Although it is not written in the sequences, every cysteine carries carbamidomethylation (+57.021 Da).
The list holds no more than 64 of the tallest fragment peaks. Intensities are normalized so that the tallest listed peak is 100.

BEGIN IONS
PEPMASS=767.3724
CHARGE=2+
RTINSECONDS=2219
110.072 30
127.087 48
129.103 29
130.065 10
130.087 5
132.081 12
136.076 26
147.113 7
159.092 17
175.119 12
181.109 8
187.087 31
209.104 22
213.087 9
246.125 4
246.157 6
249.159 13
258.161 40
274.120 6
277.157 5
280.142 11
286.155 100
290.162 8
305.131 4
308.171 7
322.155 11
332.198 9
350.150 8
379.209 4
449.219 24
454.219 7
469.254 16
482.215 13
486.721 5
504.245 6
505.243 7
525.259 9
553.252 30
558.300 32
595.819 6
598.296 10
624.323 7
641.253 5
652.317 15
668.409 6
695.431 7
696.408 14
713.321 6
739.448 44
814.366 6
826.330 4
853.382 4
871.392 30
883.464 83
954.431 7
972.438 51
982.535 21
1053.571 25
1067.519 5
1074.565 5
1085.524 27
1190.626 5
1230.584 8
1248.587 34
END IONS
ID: VWYLTGTDEHGQK - near certain
Chemical formula: C69H100N18O22
Share of listed intensity explained: 49%
Backbone bonds with an ion: 10 of 12
Taxon: Streptomyces peucetius
Residues the ladder does not order: V1-W2, G11-Q12
Peak labels: 147.113: y1, 332.198: y3, 469.254: y4, 598.296: y5, 713.321: y6, 814.366: y7, 871.392: y8, 972.438: y9, 486.721: y9²⁺, 1085.524: y10, 1248.587: y11, 286.155: b2, 449.219: b3, 129.103: y1-H2O, 130.087: y1-NH3, 853.382: y8-H2O, 954.431: y9-H2O, 1067.519: y10-H2O, 1230.584: y11-H2O, 258.161: a2, 249.159: internal YL-CO, 277.157: internal YL, 322.155: internal WY-CO, 350.150: internal WY, 110.072: imm. H, 136.076: imm. Y, 159.092: imm. W

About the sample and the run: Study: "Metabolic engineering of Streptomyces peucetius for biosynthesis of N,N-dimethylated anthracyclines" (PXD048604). The biological source of the sample is Streptomyces peucetius subsp. caesius. The protein sample was treated with trypsin for digestion. Instrument: Q Exactive HF (fragmentation by HCD).